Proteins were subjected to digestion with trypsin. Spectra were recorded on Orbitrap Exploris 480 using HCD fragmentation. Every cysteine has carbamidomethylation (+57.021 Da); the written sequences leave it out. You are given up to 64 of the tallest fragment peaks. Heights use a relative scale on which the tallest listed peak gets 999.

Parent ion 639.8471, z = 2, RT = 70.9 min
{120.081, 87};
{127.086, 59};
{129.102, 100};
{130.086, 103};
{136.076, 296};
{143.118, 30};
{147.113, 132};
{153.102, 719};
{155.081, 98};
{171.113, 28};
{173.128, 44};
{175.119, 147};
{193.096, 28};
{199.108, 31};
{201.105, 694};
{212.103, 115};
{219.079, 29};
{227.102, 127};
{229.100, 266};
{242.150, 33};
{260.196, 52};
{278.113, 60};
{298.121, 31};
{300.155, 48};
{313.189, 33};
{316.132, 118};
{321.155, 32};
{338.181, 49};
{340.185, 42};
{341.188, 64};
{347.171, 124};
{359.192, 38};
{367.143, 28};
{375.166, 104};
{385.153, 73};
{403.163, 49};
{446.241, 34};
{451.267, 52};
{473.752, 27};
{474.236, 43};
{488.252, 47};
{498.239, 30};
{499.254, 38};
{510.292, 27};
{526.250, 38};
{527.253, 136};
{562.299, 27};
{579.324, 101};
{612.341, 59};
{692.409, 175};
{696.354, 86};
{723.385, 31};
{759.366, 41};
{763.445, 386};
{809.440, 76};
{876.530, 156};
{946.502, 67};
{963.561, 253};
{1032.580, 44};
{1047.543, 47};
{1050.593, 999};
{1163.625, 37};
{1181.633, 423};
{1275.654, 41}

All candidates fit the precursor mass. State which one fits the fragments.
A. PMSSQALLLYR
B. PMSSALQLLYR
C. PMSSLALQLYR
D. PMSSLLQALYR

Answer: C
The b and y ion matches total 10 for A, 11 for B, 13 for C and 11 for D.

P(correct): 99%
Ion assignments: Y immonium 136.076, y1 175.119, a2 201.105, internal MS 219.079, b2 229.100, internal LQ 242.150, b3-H2O 298.121, internal ALQ 313.189, b3 316.132, y2-NH3 321.155, y2 338.181, internal SSLA 359.192, a4 375.166, b4-H2O 385.153, b4 403.163, y3 451.267, b5-H2O 498.239, y4-NH3 562.299, y4 579.324, y5 692.409, y6 763.445, y7 876.530, y8 963.561, y9-H2O 1032.580, y9 1050.593, y10-H2O 1163.625, y10 1181.633